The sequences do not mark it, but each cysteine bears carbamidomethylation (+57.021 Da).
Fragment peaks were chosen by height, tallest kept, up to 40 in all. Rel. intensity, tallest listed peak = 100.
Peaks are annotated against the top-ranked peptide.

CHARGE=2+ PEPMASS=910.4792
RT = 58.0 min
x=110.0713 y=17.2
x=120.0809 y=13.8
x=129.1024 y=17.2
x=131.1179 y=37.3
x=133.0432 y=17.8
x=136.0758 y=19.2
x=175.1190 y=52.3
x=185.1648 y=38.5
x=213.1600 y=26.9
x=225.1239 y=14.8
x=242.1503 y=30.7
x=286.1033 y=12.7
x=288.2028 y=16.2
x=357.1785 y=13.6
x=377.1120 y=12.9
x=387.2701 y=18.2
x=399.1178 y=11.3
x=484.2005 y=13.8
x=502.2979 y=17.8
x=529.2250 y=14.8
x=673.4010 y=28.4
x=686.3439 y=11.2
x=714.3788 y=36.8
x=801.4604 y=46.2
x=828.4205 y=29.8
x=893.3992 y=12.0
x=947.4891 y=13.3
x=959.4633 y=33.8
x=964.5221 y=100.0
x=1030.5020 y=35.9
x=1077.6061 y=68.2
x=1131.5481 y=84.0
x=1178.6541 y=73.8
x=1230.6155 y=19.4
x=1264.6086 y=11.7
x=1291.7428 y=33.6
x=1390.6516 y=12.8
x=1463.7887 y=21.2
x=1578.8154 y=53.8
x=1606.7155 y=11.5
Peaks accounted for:
- 175.1190: y1
- 288.2028: y2
- 673.4010: y6
- 801.4604: y7
- 964.5221: y8
- 1077.6061: y9
- 1178.6541: y10
- 1291.7428: y11
- 1463.7887: y13
- 1578.8154: y14
- 242.1503: b2
- 357.1785: b3
- 529.2250: b5
- 947.4891: y8-17
- 225.1239: b2-17
- 136.0758: Y immonium
Proposed peptide: LQDGDLTLYQSNAILR
Confidence: near certain, 99%
Molecular formula: C79H130N22O27 | Monoisotopic mass: 1818.9476 Da | Mass error: -2.0 ppm | Explained intensity: 52% | Protein: glutathione transferase (GSTP1, G1U9R0) | Position in protein: 282-297
Probably co-isolated: LVTDCVTAMNPDDVLR [z=2] - b2 213.1600, y3 387.2701, y4 502.2979, y6 714.3788, y7 828.4205, y8 959.4633, y9 1030.5020, y10 1131.5481, y11 1230.6155, y12 1390.6516, y14 1606.7155

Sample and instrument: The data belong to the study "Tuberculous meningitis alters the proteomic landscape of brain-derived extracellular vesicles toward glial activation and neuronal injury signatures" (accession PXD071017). The sample originates from Oryctolagus cuniculus. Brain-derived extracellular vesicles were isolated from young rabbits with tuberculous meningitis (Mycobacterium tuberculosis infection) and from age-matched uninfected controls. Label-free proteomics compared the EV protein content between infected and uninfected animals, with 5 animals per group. The sample: material: brain-derived extracellular vesicles. Proteolytic enzyme: trypsin. Acquisition instrument: Orbitrap Exploris 240.